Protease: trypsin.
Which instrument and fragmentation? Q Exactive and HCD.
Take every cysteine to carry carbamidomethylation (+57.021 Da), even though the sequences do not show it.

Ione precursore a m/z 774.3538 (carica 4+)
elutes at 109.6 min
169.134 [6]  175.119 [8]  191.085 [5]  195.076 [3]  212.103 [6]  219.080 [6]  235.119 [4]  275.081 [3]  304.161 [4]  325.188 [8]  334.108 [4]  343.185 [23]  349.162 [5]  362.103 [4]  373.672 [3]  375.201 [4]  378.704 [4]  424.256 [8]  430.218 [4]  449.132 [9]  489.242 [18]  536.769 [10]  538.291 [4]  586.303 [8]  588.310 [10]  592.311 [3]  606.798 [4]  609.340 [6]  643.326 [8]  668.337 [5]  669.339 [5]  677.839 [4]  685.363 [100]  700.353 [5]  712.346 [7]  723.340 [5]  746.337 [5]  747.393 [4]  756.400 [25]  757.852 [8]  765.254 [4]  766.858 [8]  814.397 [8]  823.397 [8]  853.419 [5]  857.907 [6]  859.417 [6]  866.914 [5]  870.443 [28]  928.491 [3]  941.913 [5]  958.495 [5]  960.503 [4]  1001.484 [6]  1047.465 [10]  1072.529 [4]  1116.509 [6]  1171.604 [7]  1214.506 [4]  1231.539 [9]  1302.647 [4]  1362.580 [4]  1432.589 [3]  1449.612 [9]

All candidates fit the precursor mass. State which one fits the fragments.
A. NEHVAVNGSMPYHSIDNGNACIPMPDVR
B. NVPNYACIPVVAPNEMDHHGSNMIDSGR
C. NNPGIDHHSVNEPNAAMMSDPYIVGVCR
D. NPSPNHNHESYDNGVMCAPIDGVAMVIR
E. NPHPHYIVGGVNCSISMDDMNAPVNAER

(E)

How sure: almost certain
Assigned peaks: 175.119 is y1, 191.085 is SM-CO internal, 195.076 is b2-NH3, 212.103 is b2, 219.080 is SM internal, 235.119 is PH internal, 275.081 is NC internal, 304.161 is y2, 334.108 is SMD internal, 343.185 is y6++, 349.162 is b3, 362.103 is MDD internal, 373.672 is b6++, 375.201 is y3, 378.704 is y7++, 430.218 is b7++, 449.132 is SMDD internal, 489.242 is y4, 536.769 is b10++, 586.303 is b11++, 588.310 is y5, 643.326 is b12++, 668.337 is y6-NH3, 685.363 is y6, 723.340 is b13++, 746.337 is b6, 756.400 is y7, 757.852 is b14-H2O++, 766.858 is b14++, 814.397 is b15-H2O++, 823.397 is b15++, 853.419 is y8-NH3, 857.907 is b16-H2O++, 859.417 is b7, 866.914 is b16++, 870.443 is y8, 958.495 is b8, 1001.484 is y9, 1047.465 is b19++, 1072.529 is b10, 1116.509 is y10, 1171.604 is b11, 1214.506 is y11-NH3, 1231.539 is y11, 1362.580 is y12, 1432.589 is y13-NH3, 1449.612 is y13